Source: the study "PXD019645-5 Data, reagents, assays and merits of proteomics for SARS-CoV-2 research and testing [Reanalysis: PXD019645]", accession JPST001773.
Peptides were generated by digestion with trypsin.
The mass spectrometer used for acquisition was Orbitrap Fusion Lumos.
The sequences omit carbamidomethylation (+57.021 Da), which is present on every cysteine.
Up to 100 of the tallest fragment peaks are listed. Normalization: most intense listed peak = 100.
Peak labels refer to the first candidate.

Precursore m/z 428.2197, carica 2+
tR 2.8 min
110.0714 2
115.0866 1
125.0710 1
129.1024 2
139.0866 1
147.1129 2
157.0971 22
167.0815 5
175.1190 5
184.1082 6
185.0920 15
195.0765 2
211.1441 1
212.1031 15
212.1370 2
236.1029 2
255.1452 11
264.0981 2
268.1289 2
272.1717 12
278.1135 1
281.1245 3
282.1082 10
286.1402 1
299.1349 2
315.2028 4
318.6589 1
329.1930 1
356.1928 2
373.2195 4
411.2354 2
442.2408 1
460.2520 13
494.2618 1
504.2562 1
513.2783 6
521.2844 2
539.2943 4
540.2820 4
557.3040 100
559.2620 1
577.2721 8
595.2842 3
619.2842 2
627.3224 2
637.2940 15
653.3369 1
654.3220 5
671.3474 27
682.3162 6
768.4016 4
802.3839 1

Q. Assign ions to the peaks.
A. 175.1190 (y(1)), 272.1717 (y(2)), 373.2195 (y(3)), 460.2520 (y(4)), 557.3040 (y(5)), 671.3474 (y(6)), 768.4016 (y(7)), 185.0920 (b(2)), 299.1349 (b(3)), 255.1452 (y(2)-NH3), 356.1928 (y(3)-NH3), 442.2408 (y(4)-H2O), 539.2943 (y(5)-H2O), 540.2820 (y(5)-NH3), 653.3369 (y(6)-H2O), 654.3220 (y(6)-NH3), 167.0815 (b(2)-H2O), 281.1245 (b(3)-H2O), 282.1082 (b(3)-NH3), 157.0971 (a(2)), 184.1082 (int. PN-CO), 212.1031 (int. PN), 268.1289 (int. PST-H2O), 286.1402 (int. PST)

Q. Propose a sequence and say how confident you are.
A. SPNPSTPR (99%)

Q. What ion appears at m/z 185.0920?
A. m/z 185.0920 represents b(2), namely the first 2 residues (SP), charge 1+.

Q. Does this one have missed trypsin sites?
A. Zero.

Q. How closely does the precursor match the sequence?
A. Error in ppm: +0.3 (calculated m/z 428.2196).

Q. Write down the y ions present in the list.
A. y1, y2, y3, y4, y5, y6 and y7.